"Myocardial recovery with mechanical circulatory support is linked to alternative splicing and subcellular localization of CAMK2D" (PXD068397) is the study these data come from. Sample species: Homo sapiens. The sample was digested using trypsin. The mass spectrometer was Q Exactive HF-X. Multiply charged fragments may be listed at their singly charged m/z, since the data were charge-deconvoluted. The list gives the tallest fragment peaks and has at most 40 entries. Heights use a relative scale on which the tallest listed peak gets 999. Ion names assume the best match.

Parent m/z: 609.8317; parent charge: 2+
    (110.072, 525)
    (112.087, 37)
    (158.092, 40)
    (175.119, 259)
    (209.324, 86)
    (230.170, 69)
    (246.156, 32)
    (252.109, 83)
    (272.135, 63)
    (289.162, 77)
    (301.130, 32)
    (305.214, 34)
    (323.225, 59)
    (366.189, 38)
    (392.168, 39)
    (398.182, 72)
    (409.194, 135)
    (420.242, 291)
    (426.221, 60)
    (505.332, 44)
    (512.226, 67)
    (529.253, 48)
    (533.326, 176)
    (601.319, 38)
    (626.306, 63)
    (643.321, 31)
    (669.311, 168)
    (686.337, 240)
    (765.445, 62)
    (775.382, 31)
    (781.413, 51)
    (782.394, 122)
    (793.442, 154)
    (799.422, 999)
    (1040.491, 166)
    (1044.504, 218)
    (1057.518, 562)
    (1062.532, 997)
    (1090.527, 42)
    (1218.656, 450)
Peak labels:
175.119  y1 +R
289.162  y2 +N
426.221  y3 +H
686.337  y5 +PY
799.422  y6 +I
420.242  b1 +[+304.2071]-D
533.326  b2 +I
793.442  b4 +PY
158.092  y1-NH3
272.135  y2-NH3
409.194  y3-NH3
669.311  y5-NH3
782.394  y6-NH3
505.332  a2
765.445  a4
601.319  precursor-NH3^2
1218.656  precursor
252.109  int. HN
301.130  int. YH
398.182  int. PYH
512.226  int. PYHN
110.072  immonium H
112.087  immonium R-NH3
305.214  whole tag
Likeliest peptide: [+304.2071]-DIPYHNR (0.99)
Mods: a TMTpro tag on the N-terminus
Elemental formula: C48[13C]7H84N14[15N]2O15
Calculated mass: 1217.6478 Da
Precursor error: +0.9 ppm
Matched intensity: 63%
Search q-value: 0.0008